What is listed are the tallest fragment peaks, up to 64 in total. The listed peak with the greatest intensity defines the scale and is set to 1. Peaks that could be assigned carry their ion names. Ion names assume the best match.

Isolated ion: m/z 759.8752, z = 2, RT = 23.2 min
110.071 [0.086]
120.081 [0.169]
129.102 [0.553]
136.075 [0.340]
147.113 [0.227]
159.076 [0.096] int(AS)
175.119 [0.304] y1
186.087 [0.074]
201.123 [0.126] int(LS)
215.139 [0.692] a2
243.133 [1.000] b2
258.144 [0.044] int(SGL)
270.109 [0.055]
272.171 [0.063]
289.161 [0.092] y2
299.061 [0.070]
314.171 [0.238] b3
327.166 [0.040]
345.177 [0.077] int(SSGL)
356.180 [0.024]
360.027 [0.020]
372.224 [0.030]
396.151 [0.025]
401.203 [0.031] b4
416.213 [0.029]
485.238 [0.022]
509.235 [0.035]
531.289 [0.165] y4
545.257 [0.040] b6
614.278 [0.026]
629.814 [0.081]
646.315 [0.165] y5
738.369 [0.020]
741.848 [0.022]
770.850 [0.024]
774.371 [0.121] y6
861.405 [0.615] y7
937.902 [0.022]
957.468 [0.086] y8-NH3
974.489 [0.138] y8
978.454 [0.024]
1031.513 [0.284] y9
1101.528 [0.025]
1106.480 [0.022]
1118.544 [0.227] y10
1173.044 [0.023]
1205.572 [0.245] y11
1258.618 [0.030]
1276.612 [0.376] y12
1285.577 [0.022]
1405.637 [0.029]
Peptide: IEASSGLSQDEINR
Confidence: almost certain
Other contenders: -
Modifications: none | Chemical formula: C61H103N19O26 | Calculated mass: 1517.7322 Da | Share of listed intensity explained: 70% | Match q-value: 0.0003 | Neutral mass: 1517.736 Da | Order taken from the database: I1-E2, E11-I12

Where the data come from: Digest: trypsin. Analysis was carried out on Q Exactive HF.